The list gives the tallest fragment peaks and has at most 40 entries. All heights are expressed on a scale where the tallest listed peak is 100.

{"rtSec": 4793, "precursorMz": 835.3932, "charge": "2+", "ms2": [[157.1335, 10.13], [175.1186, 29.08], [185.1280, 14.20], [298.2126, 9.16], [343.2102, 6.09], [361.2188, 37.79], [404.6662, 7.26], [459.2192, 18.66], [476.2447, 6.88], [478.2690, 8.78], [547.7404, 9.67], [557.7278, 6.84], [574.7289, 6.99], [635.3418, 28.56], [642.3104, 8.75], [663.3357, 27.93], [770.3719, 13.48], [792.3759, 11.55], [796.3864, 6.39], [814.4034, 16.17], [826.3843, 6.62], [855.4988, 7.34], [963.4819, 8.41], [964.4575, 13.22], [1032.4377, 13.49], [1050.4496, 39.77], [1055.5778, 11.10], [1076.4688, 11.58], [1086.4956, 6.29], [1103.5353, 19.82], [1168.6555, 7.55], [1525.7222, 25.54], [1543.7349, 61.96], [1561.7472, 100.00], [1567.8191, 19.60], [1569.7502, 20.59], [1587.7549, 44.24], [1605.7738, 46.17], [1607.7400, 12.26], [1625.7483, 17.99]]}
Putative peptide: AILVDLEPGTM(ox)DSVR, carrying a calcium ion in place of two protons (+37.947 Da) at an undetermined site
Probability: 85%
Neutral mass: 1668.772 Da
Fragment matches:
175.1186,y1
361.2188,y3
476.2447,y4
185.1280,b2
298.2126,b3
663.3357,b6
792.3759,b7
343.2102,y3-18
459.2192,y4-17
814.4034,y8-64
157.1335,a2
635.3418,a6
826.3843,precursor-18^2

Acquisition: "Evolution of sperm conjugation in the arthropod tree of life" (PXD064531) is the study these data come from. Peptides were produced with trypsin as the protease. The instrument in this experiment was Orbitrap Fusion Lumos.